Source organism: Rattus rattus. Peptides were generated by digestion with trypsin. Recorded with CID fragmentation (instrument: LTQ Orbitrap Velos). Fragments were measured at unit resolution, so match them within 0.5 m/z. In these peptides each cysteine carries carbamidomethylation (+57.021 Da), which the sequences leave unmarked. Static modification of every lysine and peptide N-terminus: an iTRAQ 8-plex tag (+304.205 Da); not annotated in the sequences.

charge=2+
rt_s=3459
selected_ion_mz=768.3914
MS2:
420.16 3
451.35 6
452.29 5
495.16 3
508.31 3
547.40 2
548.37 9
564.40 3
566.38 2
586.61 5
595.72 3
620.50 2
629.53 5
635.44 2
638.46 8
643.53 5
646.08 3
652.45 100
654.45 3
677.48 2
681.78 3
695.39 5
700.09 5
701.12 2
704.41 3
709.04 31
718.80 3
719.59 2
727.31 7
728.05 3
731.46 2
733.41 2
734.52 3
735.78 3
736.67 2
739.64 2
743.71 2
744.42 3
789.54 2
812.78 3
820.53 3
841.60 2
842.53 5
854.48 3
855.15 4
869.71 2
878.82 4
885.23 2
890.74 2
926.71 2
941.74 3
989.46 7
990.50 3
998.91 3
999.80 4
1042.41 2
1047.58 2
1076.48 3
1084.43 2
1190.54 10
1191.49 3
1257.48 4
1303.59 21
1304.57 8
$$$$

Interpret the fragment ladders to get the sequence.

Neutral mass 1534.768 Da (precursor m/z 768.3914, 2+).

b series read N-terminus first; origin at a proton (1.007):
b1 452.29: +451.28 = F with the terminal +304.21
b2 566.38: +114.09 = N
b3 695.39: +129.01 = E
b4 842.53: +147.14 = F
b5 989.46: +146.93 = a mass that would fit F, or M(+15.99)
b6 1076.48: +87.02 = S
b7 1190.54: +114.06 = N
b8 1303.59: +113.05 = L/I
Remainder from the last b ion to MH+ minus water: 214.17 = maybe D + V, or L/I + T; order not shown

The steps fix FNEF[146.93]SNL[214.17], where a mass stands for residues that they leave open. L is written for L/I.

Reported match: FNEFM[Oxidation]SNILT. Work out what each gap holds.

- M[Oxidation]: calculated 147.035, observed 146.93
- LT: calculated 214.132, observed 214.17
Its calculated mass is 1534.764 Da, and the precursor gives 1534.768.

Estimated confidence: 99%
Fragment assignments: 547.40: y(5)+; 1084.43: y(9)+; 452.29: b(1)+; 566.38: b(2)+; 695.39: b(3)+; 842.53: b(4)+; 989.46: b(5)+; 1076.48: b(6)+; 1190.54: b(7)+; 1303.59: b(8)+; 548.37: b(2)-H2O+; 990.50: b(5)+ iso1; 1191.49: b(7)+ iso1; 1304.57: b(8)+ iso1